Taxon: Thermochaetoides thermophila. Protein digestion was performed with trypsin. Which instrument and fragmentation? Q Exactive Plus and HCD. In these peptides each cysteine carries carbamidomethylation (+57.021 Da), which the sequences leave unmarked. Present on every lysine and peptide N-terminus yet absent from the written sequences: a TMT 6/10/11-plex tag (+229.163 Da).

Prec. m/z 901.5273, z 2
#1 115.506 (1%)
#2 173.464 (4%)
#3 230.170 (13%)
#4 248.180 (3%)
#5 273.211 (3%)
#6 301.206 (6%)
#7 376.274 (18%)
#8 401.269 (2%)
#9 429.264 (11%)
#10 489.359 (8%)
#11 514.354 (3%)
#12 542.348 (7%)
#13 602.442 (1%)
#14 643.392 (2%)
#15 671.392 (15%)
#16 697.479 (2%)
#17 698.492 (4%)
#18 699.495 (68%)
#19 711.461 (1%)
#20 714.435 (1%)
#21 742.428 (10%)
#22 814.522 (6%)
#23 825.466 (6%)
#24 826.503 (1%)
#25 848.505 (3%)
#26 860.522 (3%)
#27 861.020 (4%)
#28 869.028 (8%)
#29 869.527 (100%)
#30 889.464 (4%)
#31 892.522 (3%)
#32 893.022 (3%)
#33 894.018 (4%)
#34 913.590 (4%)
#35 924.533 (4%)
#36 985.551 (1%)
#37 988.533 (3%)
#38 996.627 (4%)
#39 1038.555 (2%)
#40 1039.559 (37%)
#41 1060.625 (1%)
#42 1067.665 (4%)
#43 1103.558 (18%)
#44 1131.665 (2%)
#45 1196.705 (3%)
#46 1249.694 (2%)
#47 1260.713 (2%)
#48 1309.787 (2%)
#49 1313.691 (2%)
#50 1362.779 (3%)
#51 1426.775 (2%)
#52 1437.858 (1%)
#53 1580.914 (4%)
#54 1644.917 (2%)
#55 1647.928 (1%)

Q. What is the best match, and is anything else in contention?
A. AQLEAM[Oxidation]VDPLIK (very high)

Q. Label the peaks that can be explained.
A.
ion	m/z
parent-CH4SO^2	869.527
y4	699.495
b8-CH4SO	1039.559
y1	376.274
b8	1103.558
b4	671.392
cleaved tag	230.170
b2	429.264
b5	742.428
y2	489.359
b3	542.348
b6-CH4SO	825.466
y5	814.522
b1	301.206
y8-CH4SO	1067.665
b7-CH4SO	924.533
b6	889.464
y6	913.590
y7-CH4SO	996.627
parent-NH3^2	893.022
a3	514.354
y9-CH4SO	1196.705
a1	273.211
b11-CH4SO	1362.779
b7	988.533
parent-H2O^2	892.522
a4	643.392
b10-CH4SO	1249.694
y10-CH4SO	1309.787
y8	1131.665
b10	1313.691
a2	401.269
b11	1426.775
y9	1260.713
y3	602.442
a5	714.435
y7	1060.625
y11-CH4SO	1437.858

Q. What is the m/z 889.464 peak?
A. The ion b6 gives the peak at m/z 889.464; it corresponds to the first 6 residues (AQLEAM), charge 1+.